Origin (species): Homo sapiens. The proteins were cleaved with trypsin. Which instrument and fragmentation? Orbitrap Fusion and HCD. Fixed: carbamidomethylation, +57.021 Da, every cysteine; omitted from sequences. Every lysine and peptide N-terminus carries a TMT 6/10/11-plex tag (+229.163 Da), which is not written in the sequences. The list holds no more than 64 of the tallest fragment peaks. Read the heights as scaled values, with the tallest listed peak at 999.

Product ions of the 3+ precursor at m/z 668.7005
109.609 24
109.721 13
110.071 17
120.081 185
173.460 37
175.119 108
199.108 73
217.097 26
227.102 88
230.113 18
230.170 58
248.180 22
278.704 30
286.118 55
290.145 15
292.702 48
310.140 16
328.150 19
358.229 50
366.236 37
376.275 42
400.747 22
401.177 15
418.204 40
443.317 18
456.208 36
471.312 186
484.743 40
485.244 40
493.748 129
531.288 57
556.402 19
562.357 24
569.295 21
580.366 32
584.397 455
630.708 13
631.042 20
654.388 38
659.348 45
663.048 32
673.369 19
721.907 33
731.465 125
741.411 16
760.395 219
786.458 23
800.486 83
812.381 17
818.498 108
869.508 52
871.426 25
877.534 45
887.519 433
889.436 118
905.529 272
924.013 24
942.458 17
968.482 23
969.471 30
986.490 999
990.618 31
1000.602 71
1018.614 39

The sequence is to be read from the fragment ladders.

With m/z 668.7005 and charge 3+, the precursor has a neutral mass of 2003.080 Da.

y series, read from the C-terminus, starting from water plus a proton (19.018):
y1 175.119: +156.101 = R
y2 290.145: +115.026 = D
y3 418.204: +128.059 = Q
y4 531.288: +113.084 = L/I
y5 659.348: +128.060 = Q
y6 760.395: +101.047 = T
y7 889.436: +129.041 = E
y8 986.490: +97.054 = P
Last y -> MH+ (whole peptide): 1017.60 = a gap (residues unknown)

Stepping through the b ions from the N-terminus, beginning from a proton (1.007):
b1 358.229: +357.222 = Q with the terminal +229.16
b2 471.312: +113.083 = L/I
b3 584.397: +113.085 = L/I
b4 731.465: +147.068 = F
b5 818.498: +87.033 = S
b6 905.529: +87.031 = S
b7 1018.614: +113.085 = L/I

matched_peptide = QLIFSSIPETQIQDR; calculated_mass = 2003.089 Da. These steps cannot tell L from I.

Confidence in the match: fairly high, 90%
Assignments: imm. F (120.081), y1 (175.119), internal-PE-CO (199.108), internal-PE (227.102), internal-TQ (230.113), cleaved tag (230.170), y2 (290.145), internal-PET-H2O (310.140), internal-PET (328.150), b1 (358.229), y3-NH3 (401.177), y3 (418.204), a2 (443.317), internal-PETQ (456.208), b2 (471.312), y8-H2O²⁺ (484.743), y8-H2O²⁺ M+1 (485.244), y8²⁺ (493.748), y4 (531.288), a3 (556.402), internal-PETQI (569.295), b3 (584.397), y5 (659.348), b4 (731.465), y6 (760.395), b5-H2O (800.486), b5 (818.498), y7-H2O (871.426), a6 (877.534), b6-H2O (887.519), y7 (889.436), b6 (905.529), y8-H2O (968.482), y8-NH3 (969.471), y8 (986.490), a7 (990.618), b7-H2O (1000.602), b7 (1018.614)